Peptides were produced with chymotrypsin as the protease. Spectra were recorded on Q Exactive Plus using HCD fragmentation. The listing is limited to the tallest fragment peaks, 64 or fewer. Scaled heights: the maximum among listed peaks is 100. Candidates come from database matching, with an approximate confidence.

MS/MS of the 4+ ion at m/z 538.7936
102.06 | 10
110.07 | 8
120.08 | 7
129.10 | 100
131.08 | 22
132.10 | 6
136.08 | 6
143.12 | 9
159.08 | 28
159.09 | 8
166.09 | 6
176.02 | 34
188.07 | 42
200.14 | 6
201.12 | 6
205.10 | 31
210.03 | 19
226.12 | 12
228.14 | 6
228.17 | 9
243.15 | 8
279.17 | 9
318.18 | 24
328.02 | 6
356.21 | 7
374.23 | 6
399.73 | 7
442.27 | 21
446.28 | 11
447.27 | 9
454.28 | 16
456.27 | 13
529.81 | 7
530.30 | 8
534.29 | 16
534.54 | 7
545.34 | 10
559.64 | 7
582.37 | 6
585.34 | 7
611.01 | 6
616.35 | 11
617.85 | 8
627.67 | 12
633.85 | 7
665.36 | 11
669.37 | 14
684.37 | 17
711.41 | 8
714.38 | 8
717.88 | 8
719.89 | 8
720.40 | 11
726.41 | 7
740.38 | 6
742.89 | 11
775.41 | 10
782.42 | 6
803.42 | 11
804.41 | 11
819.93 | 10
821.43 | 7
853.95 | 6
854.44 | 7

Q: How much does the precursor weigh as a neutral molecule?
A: Applying (m/z − 1.00728) × 4 yields 2151.145 Da.

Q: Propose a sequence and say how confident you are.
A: TGLNKAETAAKHGEAQVKIW
Match probability: 99%

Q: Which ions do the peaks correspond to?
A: 205.10 is y1, 159.08 is b2, 318.18 is y2, 131.08 is a2, 684.37 is y19+++, 534.29 is y9++, 669.37 is y12++, 627.67 is y17+++, 446.28 is y3, 804.41 is b16++, 665.36 is y18+++, 720.40 is y13++ iso1, 775.41 is y14-H2O++, 102.06 is imm(E), 819.93 is y15++, 545.34 is y4, 110.07 is imm(H), 714.38 is b7, 719.89 is y13++, 159.09 is imm(W), 633.85 is y11++, 854.44 is b17++ iso1, 534.54 is prec-NH3++++, 585.34 is b6, 853.95 is b17++, 740.38 is b15++

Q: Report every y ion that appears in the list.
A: y1, y2, y3, y4, y9, y11, y12, y13, y15, y17, y18 and y19.

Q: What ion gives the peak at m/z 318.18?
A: m/z 318.18 is y2: the last 2 residues (IW), charge 1+.

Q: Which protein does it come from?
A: Probable phosphoglycerate mutase 4 (PGAM4, Q8N0Y7), residues 96 to 115 (shared; other genes: 1).